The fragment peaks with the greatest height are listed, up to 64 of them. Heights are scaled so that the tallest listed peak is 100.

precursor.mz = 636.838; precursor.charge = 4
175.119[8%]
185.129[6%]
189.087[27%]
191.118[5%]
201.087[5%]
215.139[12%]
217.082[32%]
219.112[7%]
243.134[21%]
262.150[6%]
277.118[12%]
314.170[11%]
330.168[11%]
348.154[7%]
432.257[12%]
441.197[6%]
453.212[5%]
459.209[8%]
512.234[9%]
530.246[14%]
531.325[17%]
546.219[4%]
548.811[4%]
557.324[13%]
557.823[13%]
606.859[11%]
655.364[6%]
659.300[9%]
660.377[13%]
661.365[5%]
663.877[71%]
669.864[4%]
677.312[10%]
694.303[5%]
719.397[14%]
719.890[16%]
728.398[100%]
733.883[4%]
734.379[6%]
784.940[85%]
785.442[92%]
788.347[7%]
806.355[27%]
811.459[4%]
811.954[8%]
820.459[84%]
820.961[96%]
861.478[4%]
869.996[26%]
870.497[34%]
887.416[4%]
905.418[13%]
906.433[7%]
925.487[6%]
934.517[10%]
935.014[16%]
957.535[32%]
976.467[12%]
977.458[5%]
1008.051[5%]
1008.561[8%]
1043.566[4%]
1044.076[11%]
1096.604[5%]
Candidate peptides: {"SELEAFEVALENVRPTVEVK[Acetyl]SR": "fairly high"}
PTMs: acetylation on K20 | Elemental formula: C111H182N30O38 | Monoisotopic mass: 2543.3231 Da | Bond coverage: 17 of 21 | Precursor neutral mass: 2543.323 Da | Residues whose order the peaks leave open: S1-E2, P15-E18
Annotated peaks: y12++ at 728.398, y14++ isotope at 820.961, y13++ isotope at 785.442, y13++ at 784.940, y14++ at 820.459, y11++ at 663.877, y15++ isotope at 870.497, y8 at 957.535, b2 at 217.082, b7 at 806.355, a2 at 189.087, y15++ at 869.996, int(EL) at 243.134, y4 at 531.325, y16++ isotope at 935.014, y12-NH3++ at 719.890, b5 at 530.246, y12-H2O++ at 719.397, y9++ isotope at 557.823, b8 at 905.418, y9++ at 557.324, int(EL-CO) at 215.139, int(FE) at 277.118, y3 at 432.257, b9 at 976.467, y10++ at 606.859, int(LEA) at 314.170, b3 at 330.168, b6 at 677.312, y16++ at 934.517, b5-H2O at 512.234, b6-H2O at 659.300, y1 at 175.119, b4 at 459.209, y14-NH3++ at 811.954, int(EAF) at 348.154, int(AF) at 219.112, b7-H2O at 788.347, int(AL) at 185.129, y11-NH3++ at 655.364, b4-H2O at 441.197, y2 at 262.150, y17++ at 1008.051, int(AF-CO) at 191.118, y9-NH3 at 1096.604, int(EA) at 201.087, y9-NH3++ at 548.811, y15-NH3++ at 861.478, y14-H2O++ at 811.459, y18++ at 1043.566, b8-H2O at 887.416

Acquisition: The sample: method: data-dependent acquisition. Proteins were proteolysed with trypsin. Note that fragmentation was by HCD.